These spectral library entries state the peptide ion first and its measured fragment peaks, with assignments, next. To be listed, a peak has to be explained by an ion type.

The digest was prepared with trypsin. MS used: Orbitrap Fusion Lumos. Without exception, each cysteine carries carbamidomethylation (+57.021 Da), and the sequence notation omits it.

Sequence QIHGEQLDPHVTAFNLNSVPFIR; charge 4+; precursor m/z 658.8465
110.071 [4] [H immonium]
120.081 [6] [F immonium]
175.119 [5] [y1]
184.071 [2] [internal NS-H2O]
197.128 [1] [internal VP]
200.139 [1] [internal NL-CO]
202.082 [1] [internal NS]
207.124 [1] [internal PH-CO]
214.155 [2] [a2]
217.133 [3] [internal PF-CO]
228.134 [2] [internal NL]
235.119 [6] [internal PH]
245.128 [4] [internal PF]
262.119 [2] [internal FN]
271.175 [2] [y2-NH3]
288.202 [2] [y2]
334.188 [2] [internal PHV]
361.198 [1] [b3-H2O]
362.182 [2] [b3-NH3]
379.207 [5] [b3]
435.277 [4] [y3]
506.270 [5] [internal PHVTA]
515.298 [6] [y4-NH3]
532.324 [100] [y4]
548.249 [2] [b5-NH3]
565.276 [3] [b5]
569.276 [3] [b10-H2O^2]
618.814 [1] [b11-H2O^2]
619.306 [1] [b11-NH3^2]
627.812 [2] [b11^2]
631.393 [7] [y5]
653.338 [5] [internal PHVTAF]
676.307 [3] [b6-NH3]
693.337 [1] [b6]
718.423 [19] [y6]
789.394 [1] [b7-NH3]
814.453 [2] [y7-H2O]
815.445 [5] [y7-NH3]
832.466 [20] [y7]
900.959 [2] [b16^2]
903.430 [10] [b8-H2O]
904.419 [23] [b8-NH3]
921.441 [20] [b8]
928.517 [1] [y8-NH3]
945.548 [2] [y8]
992.990 [1] [b18-NH3^2]
1138.534 [4] [b10-NH3]
1155.553 [7] [b10]
1254.618 [1] [b11]
1337.651 [7] [b12-H2O]
1355.666 [5] [b12]
1408.690 [15] [b13-H2O]
1426.707 [11] [b13]
1545.778 [3] [a14]
1556.754 [7] [b14-NH3]
1573.768 [11] [b14]
1670.795 [24] [b15-NH3]
1687.817 [24] [b15]
1783.871 [4] [b16-NH3]
1897.932 [2] [b17-NH3]
1984.948 [1] [b18-NH3]
Confidence: 0.99

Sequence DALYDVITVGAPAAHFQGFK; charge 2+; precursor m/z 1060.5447
110.071 [4] [H immonium]
136.075 [10] [Y immonium]
147.112 [3] [y1]
159.076 [6] [a2]
185.128 [3] [internal AL]
187.071 [26] [b2]
213.159 [3] [internal VI]
215.103 [6] [internal DV]
272.160 [6] [a3]
277.154 [4] [y2-NH3]
279.097 [13] [internal YD]
285.134 [5] [internal HF]
300.155 [60] [b3]
328.185 [6] [internal DVI]
333.154 [3] [internal FQG]
351.203 [7] [y3]
377.192 [8] [internal PAAH]
378.164 [12] [internal YDV]
392.181 [30] [internal LYD]
413.192 [4] [internal HFQ]
462.235 [7] [y4-NH3]
463.214 [16] [b4]
479.262 [10] [y4]
524.261 [11] [internal PAAHF]
560.233 [10] [b5-H2O]
578.244 [37] [b5]
626.328 [34] [y5]
649.317 [10] [a6]
652.318 [28] [internal PAAHFQ]
659.298 [6] [b6-H2O]
677.310 [32] [b6]
746.361 [3] [y6-NH3]
763.387 [43] [y6]
790.392 [3] [b7]
834.423 [21] [y7]
873.441 [5] [b8-H2O]
891.440 [3] [b8]
905.463 [4] [y8]
1002.513 [100] [y9]
1073.551 [22] [y10]
1113.543 [3] [y11-NH3]
1130.573 [92] [y11]
1229.640 [31] [y12]
1312.672 [5] [y13-H2O]
1330.687 [58] [y13]
1443.772 [31] [y14]
1542.830 [4] [y15]
1657.859 [4] [y16]
Confidence: 0.99